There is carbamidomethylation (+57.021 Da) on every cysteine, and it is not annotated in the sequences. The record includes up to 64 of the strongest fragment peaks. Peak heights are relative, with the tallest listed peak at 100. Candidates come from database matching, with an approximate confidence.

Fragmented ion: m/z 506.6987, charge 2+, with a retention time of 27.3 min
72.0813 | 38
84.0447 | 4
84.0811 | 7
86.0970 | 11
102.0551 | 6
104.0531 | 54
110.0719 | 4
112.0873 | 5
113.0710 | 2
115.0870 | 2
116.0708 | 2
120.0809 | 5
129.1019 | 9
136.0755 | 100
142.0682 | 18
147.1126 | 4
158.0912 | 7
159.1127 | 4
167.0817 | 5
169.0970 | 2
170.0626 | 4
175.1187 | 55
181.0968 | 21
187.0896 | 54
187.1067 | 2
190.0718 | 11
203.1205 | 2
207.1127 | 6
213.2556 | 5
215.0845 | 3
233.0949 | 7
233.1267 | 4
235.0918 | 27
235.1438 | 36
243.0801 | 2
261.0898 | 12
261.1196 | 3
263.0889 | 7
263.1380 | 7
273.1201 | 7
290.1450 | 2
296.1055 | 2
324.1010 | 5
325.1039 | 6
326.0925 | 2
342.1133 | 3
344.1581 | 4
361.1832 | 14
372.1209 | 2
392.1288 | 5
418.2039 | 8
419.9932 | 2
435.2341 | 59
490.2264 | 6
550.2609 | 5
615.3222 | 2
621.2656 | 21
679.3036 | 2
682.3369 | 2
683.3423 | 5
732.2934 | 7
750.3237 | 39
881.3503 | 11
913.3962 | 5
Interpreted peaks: 175.1187 [y1 +R], 290.1450 [y2 +D], 361.1832 [y3 +A], 490.2264 [y4 +E], 621.2656 [y5 +M], 881.3503 [y7 +ME], 263.0889 [b2 +MM], 392.1288 [b3 +E], 158.0912 [y1-NH3], 273.1201 [y2-NH3], 344.1581 [y3-NH3], 732.2934 [y6-H2O], 235.0918 [a2], 84.0447 [Imm-E-H2O], 102.0551 [Imm-E], 104.0531 [Imm-M], 112.0873 [Imm-R-NH3]
Shortlist:
1. MMEMEADR, probability 99%
Modified residues: none
Calculated monoisotopic mass: 1011.3824 Da
Share of listed intensity explained: 31%
Bond coverage: 7 of 7
Order taken from the database: none

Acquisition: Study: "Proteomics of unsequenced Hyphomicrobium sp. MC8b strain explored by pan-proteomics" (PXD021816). The biological material was derived from Hyphomicrobium sp. MC8b. Sample details: strain: MC8b; material: cells; medium: mineral minimal medium; time: exponential phase; genome: PRJEB40967. Enzyme: trypsin. Analysis was carried out on Q Exactive HF.